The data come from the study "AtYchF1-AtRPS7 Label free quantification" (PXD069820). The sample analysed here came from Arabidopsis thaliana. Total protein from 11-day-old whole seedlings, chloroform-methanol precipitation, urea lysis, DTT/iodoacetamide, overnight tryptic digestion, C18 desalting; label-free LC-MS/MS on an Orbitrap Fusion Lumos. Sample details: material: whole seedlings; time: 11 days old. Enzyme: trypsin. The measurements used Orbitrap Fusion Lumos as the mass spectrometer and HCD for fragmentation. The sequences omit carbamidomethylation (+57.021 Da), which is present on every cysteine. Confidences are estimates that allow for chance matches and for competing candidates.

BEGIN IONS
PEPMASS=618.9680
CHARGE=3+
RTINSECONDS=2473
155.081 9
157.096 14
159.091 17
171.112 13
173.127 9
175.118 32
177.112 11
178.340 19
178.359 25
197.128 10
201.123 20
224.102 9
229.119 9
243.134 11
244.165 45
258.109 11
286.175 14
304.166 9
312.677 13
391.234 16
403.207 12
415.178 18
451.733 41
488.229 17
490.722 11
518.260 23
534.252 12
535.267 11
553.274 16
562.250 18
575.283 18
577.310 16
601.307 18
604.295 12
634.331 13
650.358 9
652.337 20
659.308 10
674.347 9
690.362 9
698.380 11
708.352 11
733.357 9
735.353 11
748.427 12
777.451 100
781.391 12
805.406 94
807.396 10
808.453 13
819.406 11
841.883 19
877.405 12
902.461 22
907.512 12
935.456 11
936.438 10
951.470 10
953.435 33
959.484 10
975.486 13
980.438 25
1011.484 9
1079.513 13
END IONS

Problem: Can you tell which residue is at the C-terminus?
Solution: It is lysine (K).

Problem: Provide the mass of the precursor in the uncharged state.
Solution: Multiplying (m/z − 1.00728) by 3 gives a neutral mass of 1853.882 Da.

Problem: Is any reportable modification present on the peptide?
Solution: None.

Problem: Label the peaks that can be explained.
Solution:
805.406  y6
244.165  y2
451.733  y7(2+)
953.435  b9
902.461  y7
652.337  b6
415.178  internal PMW
562.250  internal PMWF
159.091  imm(W)
553.274  b5
391.234  y3
577.310  y4
634.331  b6-H2O
403.207  y6(2+)
781.391  b7
708.352  y5
535.267  b5-H2O
959.484  y8
197.128  b2-H2O

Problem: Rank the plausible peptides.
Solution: LTHNSVEDGPPMWFPK (0.99)

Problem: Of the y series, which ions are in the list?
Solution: y2, y3, y4, y5, y6, y7 and y8.

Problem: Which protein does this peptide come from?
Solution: (thale cress) hypothetical protein (At1g21670, A0A178WNC1), residues 640 to 655.